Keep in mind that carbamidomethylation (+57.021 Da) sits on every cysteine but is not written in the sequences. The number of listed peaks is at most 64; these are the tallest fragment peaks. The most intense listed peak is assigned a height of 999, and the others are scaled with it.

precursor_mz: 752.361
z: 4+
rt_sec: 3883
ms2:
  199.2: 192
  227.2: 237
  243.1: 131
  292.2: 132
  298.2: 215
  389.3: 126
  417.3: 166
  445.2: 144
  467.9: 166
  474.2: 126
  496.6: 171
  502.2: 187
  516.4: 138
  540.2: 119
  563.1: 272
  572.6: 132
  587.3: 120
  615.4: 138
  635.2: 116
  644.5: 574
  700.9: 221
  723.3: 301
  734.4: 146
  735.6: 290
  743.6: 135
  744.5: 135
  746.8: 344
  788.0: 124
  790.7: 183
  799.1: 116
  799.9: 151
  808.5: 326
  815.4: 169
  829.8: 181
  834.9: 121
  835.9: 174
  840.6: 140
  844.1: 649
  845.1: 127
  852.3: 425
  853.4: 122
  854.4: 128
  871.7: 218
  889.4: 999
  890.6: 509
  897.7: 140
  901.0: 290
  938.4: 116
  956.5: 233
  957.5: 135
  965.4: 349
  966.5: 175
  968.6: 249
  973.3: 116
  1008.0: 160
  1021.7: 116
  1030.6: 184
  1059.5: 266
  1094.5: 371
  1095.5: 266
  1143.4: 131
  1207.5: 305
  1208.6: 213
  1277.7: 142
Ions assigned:
- y6, 723.3
- y7 +E, 852.3
- y8 +L, 965.4
- y9 +E, 1094.5
- y10 +L, 1207.5
- y16++, 889.4
- b10, 1143.4
- b12++ +SG, 644.5
- b13++ +I, 700.9
- b14++ +S, 744.5
- b15++ +Q, 808.5
- b16++ +A, 844.1
- b19++ +LLE, 1021.7
- y2-NH3, 243.1
- y4-NH3, 445.2
- b16-H2O++, 834.9
- y7 iso1, 853.4
- y8 iso1, 966.5
- y9 iso1, 1095.5
- y10 iso1, 1208.6
Putative peptide: PNGEKPDEFESGISQALLELEM(ox)NSDLK (0.90)
Mods: oxidation on M22
Chemical formula: C128H204N32O49S
Bonds covered: 12 of 26
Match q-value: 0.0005
Protein match: Small ribosomal subunit protein eS7 (RPS7, P62081)
Protein positions: 11-37

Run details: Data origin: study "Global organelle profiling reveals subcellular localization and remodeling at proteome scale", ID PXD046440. The study's record names Homo sapiens and Human coronavirus OC43. The study maps the subcellular location of human proteins by immuno-capture of organelles and subcellular structures from HEK293 cells carrying CRISPR-introduced endogenous tags, followed by mass spectrometry. It also profiles how protein localization changes after infection with coronavirus OC43. A centrifugation-based nuclear/organelle/cytosol fractionation complements the immunoprecipitations. Experimental condition: strain: HEK293; material: cells. Proteins were proteolysed with trypsin. Recorded with HCD fragmentation (instrument: Orbitrap Fusion Lumos). Fragment tolerance: 0.5 m/z.